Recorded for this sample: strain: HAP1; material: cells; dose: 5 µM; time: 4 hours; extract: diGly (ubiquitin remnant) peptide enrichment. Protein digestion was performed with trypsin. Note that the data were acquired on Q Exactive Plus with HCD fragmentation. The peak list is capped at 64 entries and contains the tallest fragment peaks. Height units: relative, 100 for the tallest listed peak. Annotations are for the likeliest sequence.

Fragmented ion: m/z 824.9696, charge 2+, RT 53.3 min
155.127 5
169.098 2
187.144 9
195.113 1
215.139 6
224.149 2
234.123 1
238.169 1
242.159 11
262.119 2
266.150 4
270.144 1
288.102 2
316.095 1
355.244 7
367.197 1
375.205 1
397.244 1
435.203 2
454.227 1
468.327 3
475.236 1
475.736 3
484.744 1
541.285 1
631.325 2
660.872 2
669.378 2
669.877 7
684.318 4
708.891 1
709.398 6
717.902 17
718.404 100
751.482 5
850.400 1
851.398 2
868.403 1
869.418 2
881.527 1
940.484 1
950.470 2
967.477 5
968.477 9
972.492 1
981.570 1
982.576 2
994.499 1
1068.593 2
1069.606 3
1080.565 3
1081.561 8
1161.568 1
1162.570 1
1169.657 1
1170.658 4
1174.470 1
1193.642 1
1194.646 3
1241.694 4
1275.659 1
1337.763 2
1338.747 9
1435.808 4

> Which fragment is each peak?
155.127 y1 +K[Label:13C(6)15N(2)]; 242.159 y2 +S; 355.244 y3 +L; 468.327 y4 +I; 751.482 y7 +PSV; 981.570 y9 +TE; 1169.657 y11 +TS; 669.378 y13²⁺ +PA; 717.902 y14²⁺ +P; 215.139 b2 +TL; 224.149 y2-H2O; 708.891 y14-H2O²⁺; 187.144 a2; 266.150 internal PPA; 270.144 internal PAT; 367.197 internal PPAT; 397.244 internal PSVI; 454.227 internal PPATS

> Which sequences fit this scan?
TLPPATSTEPSVILSK[Label:13C(6)15N(2)]
Estimated probability: 0.99
Lower-ranked matches: none

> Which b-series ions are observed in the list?
b2.

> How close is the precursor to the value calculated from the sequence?
Against the calculated m/z of 824.9660, the error is +4.4 ppm.

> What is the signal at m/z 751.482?
The ion y7 gives the peak at m/z 751.482; it corresponds to the last 7 residues (PSVILSK), charge 1+.

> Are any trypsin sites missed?
There are none.